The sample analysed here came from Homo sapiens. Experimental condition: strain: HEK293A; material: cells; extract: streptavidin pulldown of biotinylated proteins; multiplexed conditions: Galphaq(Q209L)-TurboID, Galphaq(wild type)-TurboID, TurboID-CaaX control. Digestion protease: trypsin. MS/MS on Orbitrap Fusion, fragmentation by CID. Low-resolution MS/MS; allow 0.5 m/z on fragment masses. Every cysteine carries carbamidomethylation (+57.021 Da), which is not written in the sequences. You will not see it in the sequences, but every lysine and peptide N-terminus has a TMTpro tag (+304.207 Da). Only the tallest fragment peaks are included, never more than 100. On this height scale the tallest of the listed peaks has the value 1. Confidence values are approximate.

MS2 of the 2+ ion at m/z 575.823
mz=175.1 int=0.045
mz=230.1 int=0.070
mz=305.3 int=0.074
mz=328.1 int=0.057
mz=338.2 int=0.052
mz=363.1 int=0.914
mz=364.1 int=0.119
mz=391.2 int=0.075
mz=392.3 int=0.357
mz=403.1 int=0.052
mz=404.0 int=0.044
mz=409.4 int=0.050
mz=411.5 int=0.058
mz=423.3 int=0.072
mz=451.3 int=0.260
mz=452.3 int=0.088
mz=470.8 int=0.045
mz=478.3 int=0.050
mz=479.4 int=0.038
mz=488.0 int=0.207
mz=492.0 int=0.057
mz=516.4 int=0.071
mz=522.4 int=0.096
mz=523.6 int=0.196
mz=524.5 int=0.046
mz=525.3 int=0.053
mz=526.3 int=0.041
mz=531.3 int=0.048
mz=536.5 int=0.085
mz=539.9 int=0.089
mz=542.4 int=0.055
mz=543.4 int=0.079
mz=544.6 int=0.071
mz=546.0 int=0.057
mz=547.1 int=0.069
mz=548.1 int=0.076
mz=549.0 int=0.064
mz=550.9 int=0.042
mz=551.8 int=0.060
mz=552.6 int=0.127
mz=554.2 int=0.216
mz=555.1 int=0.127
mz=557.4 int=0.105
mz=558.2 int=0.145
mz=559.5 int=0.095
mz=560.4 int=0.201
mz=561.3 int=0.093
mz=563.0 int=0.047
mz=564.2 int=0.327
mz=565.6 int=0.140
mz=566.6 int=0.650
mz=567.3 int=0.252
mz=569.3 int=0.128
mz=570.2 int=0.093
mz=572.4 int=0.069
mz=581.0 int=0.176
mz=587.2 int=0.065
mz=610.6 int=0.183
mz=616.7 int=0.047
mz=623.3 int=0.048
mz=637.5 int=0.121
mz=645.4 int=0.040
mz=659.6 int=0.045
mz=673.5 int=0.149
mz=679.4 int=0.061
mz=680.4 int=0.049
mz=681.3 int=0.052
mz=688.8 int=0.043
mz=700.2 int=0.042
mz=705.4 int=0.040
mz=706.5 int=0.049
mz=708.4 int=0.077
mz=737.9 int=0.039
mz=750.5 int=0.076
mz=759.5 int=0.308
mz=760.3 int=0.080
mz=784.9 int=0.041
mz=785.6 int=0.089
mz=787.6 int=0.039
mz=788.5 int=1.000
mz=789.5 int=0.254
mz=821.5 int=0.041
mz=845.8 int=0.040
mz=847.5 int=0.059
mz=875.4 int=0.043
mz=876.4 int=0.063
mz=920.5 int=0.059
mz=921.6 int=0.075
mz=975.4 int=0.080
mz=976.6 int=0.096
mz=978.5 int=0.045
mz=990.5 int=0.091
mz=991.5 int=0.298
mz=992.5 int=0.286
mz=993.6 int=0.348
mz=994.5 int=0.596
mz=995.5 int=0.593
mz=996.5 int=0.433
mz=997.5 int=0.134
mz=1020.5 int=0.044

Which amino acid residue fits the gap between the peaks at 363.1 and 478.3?
A difference of 115.2 is observed; it matches aspartate (D), residue mass 115.0.

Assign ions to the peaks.
175.1 = y1; 363.1 = y3; 478.3 = y4; 759.5 = y7; 392.3 = b1; 560.4 = b3; 673.5 = b4; 788.5 = b5; 976.6 = b7; 542.4 = b3-H2O; 566.6 = precursor-H2O²⁺; 364.1 = y3 isotope; 561.3 = b3 isotope; 760.3 = y7 isotope; 789.5 = b5 isotope

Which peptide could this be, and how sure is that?
SPAIDSTR
Match probability: 95%

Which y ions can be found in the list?
y1, y3, y4 and y7.

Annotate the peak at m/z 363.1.
Assignment for m/z 363.1: y3, i.e. the last 3 residues (STR), charge 1+.